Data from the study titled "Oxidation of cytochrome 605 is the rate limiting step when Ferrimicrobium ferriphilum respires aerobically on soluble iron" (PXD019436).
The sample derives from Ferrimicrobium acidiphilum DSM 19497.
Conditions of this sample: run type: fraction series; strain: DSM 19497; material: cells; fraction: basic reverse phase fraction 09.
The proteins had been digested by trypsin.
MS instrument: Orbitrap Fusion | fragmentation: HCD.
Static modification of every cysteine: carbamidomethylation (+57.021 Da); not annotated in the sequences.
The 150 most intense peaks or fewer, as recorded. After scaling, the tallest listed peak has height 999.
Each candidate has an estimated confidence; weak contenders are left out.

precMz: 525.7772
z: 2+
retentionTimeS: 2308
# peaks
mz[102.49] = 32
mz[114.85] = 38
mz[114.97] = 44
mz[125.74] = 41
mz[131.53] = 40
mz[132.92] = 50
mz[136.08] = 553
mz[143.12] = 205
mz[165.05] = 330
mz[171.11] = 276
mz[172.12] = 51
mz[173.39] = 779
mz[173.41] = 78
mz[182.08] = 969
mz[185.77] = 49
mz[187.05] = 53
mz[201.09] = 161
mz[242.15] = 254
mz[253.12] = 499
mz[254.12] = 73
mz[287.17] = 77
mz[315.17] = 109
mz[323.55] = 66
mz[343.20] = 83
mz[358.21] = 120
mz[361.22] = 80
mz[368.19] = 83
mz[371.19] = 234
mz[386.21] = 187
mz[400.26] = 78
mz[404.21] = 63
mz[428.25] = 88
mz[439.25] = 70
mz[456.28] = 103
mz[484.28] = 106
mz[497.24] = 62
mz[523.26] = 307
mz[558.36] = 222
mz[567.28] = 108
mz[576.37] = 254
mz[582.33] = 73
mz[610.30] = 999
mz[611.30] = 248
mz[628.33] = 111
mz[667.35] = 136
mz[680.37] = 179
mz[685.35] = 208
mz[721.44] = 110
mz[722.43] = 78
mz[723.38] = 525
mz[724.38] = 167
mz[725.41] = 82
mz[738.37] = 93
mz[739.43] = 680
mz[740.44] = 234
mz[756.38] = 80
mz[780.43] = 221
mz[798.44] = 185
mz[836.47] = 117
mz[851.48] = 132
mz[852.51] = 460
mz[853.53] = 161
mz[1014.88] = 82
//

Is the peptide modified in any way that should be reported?
None to report.

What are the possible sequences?
1) GLAELGSGLAY (confidence 99%)

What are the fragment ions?
Imm-Y (136.08) | a2 (143.12) | b2 (171.11) | b2 isotope (172.12) | y1 (182.08) | b3 (242.15) | y2 (253.12) | y2 isotope (254.12) | int(LGSG) (315.17) | a4 (343.20) | b4 (371.19) | a5 (456.28) | b5 (484.28) | y6 (567.28) | b7 (628.33) | b8-18 (667.35) | y7 (680.37) | b8 (685.35) | b9-18 (780.43) | b9 (798.44)